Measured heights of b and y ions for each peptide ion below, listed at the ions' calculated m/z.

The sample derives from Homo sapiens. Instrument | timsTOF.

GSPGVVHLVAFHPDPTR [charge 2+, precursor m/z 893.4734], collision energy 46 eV
	1289.675/59 <y11>
	1152.616/30 <y10>
	1064.589/100 <b11>
	1039.532/88 <y9>
	940.464/39 <y8>
	869.426/84 <y7>
	846.483/72 <b9>
	747.415/78 <b8>
	722.358/50 <y6>
	634.331/38 <b7>
	585.299/78 <y5>
	497.272/67 <b6>
	398.203/71 <b5>
	373.219/88 <y3>
	299.135/51 <b4>

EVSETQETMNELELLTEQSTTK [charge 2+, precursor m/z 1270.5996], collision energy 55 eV
	1391.726/41 <y12>
	1149.600/40 <y10>
	1020.557/43 <y9>
	907.473/90 <y8>
	904.389/49 <b8>
	803.342/84 <b7>
	794.389/48 <y7>
	693.341/8 <y6>
	674.299/52 <b6>
	564.299/47 <y5>
	546.241/100 <b5>
	445.193/35 <b4>
	436.240/68 <y4>

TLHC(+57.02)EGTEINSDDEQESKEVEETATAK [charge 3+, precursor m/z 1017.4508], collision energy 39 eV
	1357.569/27 <b12>
	1205.541/31 <y22²⁺>
	1126.506/27 <y20²⁺>
	512.229/41 <b4>
	491.282/100 <y5>
	390.235/21 <y4>
	352.198/55 <b3>
	319.198/62 <y3>

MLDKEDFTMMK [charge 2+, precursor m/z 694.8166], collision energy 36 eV
	1257.585/10 <y10>
	1144.501/54 <y9>
	1111.480/36 <b9>
	1029.474/83 <y8>
	980.439/39 <b8>
	901.379/64 <y7>
	879.392/26 <b7>
	772.337/100 <y6>
	732.323/48 <b6>
	657.310/49 <y5>
	617.296/65 <b5>
	510.241/12 <y4>
	488.254/30 <b4>
	409.194/27 <y3>
	360.159/97 <b3>
	278.153/78 <y2>
	245.132/64 <b2>

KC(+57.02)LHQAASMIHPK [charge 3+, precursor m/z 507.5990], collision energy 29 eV
	1140.565/39 <b10>
	1027.481/47 <b9>
	854.455/40 <y8>
	783.418/52 <y7>
	712.381/42 <y6>
	696.847/19 <y12²⁺>
	687.842/72 <b12²⁺>
	639.316/58 <b11²⁺>
	625.349/16 <y5>
	616.832/57 <y11²⁺>
	560.290/96 <y10²⁺>
	539.276/46 <b4>
	514.244/29 <b9²⁺>
	448.724/93 <b8²⁺>
	402.217/41 <b3>
	381.224/72 <y3>
	369.689/78 <b6²⁺>
	334.171/100 <b5²⁺>
	289.133/71 <b2>

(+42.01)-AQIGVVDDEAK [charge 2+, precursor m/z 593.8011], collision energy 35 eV
	1073.547/40 <y10>
	1040.490/28 <b10>
	969.452/32 <b9>
	840.410/63 <b8>
	725.383/72 <b7>
	462.219/47 <y4>
	355.198/61 <b3>
	347.193/65 <y3>
	218.150/100 <y2>

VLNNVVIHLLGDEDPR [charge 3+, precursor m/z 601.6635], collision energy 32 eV
	1164.601/24 <y10>
	1051.517/35 <y9>
	889.525/30 <b8>
	852.457/55 <y15²⁺>
	801.374/29 <y7>
	795.915/45 <y14²⁺>
	752.466/29 <b7>
	738.894/36 <y13²⁺>
	708.896/44 <b13²⁺>
	688.290/18 <y6>
	681.872/36 <y12²⁺>
	632.338/23 <y11²⁺>
	631.268/31 <y5>
	540.314/31 <b5>
	516.241/5 <y4>
	441.246/29 <b4>
	387.199/5 <y3>
	327.203/22 <b3>
	272.172/100 <y2>

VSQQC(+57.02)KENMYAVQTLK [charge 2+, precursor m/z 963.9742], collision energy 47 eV
	1196.598/100 <y10>
	1067.555/39 <y9>
	974.436/75 <b8>
	822.472/33 <y7>
	659.409/30 <y6>
	489.303/81 <y4>
	315.166/66 <b3>

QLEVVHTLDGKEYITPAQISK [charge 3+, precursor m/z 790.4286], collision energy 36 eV
	1149.615/46 <y10>
	1068.570/71 <b19²⁺>
	1064.568/66 <y19²⁺>
	1020.572/8 <y9>
	1012.028/32 <b18²⁺>
	1000.047/68 <y18²⁺>
	920.520/58 <b8>
	900.978/62 <y16²⁺>
	857.509/23 <y8>
	756.888/51 <b13²⁺>
	744.425/79 <y7>
	706.388/42 <b6>
	667.869/62 <y12²⁺>
	643.377/63 <y6>
	639.359/87 <y11²⁺>
	569.329/47 <b5>
	470.261/74 <b4>
	371.193/100 <b3>

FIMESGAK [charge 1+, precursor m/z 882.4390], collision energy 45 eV
	665.296/68 <b6>
	622.286/100 <y6>
	491.246/56 <y5>
	392.200/84 <b3>
	362.203/49 <y4>

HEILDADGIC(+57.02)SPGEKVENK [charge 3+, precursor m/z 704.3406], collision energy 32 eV
	1147.541/61 <y10>
	987.511/77 <y9>
	987.478/61 <y18²⁺>
	964.473/100 <b9>
	925.933/44 <b17²⁺>
	922.957/66 <y17²⁺>
	900.479/41 <y8>
	851.389/90 <b8>
	809.872/60 <y15²⁺>
	794.368/85 <b7>
	716.840/8 <y13²⁺>
	679.341/8 <b6>
	659.327/56 <y12²⁺>
	617.362/51 <y5>
	608.304/56 <b5>
	574.274/71 <y10²⁺>
	494.259/56 <y9²⁺>
	493.277/56 <b4>
	489.267/38 <y4>
	450.743/69 <y8²⁺>
	426.198/94 <b8²⁺>
	390.198/73 <y3>
	380.193/45 <b3>